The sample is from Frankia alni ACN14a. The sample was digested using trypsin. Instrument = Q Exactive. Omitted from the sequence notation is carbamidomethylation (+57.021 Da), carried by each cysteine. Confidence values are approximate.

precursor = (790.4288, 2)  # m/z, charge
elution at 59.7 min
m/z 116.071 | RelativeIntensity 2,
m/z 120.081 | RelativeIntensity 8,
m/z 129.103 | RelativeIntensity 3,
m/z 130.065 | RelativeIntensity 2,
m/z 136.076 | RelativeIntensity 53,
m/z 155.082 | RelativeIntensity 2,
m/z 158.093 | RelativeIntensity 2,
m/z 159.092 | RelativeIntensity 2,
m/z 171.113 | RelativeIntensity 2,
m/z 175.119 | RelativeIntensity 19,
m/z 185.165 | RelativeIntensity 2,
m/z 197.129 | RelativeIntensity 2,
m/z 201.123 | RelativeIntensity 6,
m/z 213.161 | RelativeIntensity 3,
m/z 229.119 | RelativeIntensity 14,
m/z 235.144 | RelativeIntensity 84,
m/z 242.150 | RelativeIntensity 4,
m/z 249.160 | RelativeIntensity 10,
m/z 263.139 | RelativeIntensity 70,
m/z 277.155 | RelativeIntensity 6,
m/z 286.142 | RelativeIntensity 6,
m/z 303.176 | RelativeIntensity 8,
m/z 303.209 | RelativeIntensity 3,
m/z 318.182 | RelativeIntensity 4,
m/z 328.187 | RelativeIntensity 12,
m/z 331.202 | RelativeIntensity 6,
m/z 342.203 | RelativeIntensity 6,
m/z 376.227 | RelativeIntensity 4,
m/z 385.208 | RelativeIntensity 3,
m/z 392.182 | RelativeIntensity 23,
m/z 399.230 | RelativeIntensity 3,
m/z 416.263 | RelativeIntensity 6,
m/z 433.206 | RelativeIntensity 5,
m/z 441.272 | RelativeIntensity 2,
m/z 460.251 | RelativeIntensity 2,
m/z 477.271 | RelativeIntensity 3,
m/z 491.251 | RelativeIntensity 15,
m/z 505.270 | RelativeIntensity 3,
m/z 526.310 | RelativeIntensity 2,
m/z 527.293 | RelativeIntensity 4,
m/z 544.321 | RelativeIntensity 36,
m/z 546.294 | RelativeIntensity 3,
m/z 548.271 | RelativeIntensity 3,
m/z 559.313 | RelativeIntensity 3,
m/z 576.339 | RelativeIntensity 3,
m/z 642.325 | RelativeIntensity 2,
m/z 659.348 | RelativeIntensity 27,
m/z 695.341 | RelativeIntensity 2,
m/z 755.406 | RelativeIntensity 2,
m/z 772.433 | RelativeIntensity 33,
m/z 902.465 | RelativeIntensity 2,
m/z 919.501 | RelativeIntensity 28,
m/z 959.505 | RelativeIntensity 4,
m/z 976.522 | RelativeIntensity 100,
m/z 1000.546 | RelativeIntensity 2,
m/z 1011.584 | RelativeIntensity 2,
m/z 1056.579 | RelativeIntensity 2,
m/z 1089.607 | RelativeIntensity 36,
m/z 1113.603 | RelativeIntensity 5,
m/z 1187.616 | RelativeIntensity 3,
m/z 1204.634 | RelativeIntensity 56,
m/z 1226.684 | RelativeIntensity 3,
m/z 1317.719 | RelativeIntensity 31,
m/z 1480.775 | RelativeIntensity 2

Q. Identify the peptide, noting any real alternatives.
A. VYIDLGFLDQLQR - 0.99

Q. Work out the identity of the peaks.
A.
Imm-F	120.081
Imm-Y	136.076
y(1)-NH3	158.093
LG internal	171.113
y(1)	175.119
ID-CO internal	201.123
ID internal	229.119
a(2)	235.144
YI-CO internal	249.160
b(2)	263.139
YI internal	277.155
DLG internal	286.142
y(2)	303.176
LGF internal	318.182
IDL internal	342.203
b(3)	376.227
YID internal	392.182
y(3)	416.263
DLGF internal	433.206
y(7)++	460.251
b(4)	491.251
YIDL internal	505.270
y(4)-H2O	526.310
y(4)-NH3	527.293
y(4)	544.321
y(5)-NH3	642.325
y(5)	659.348
y(6)-NH3	755.406
y(6)	772.433
y(7)	919.501
y(8)-NH3	959.505
y(8)	976.522
y(9)	1089.607
y(10)-NH3	1187.616
y(10)	1204.634
y(11)	1317.719
y(12)	1480.775
Probably mixed in: LAGLLGGADFLPAPLR [z=2] - b(3) 242.150, y(10) 1056.579, y(11) 1113.603, y(12) 1226.684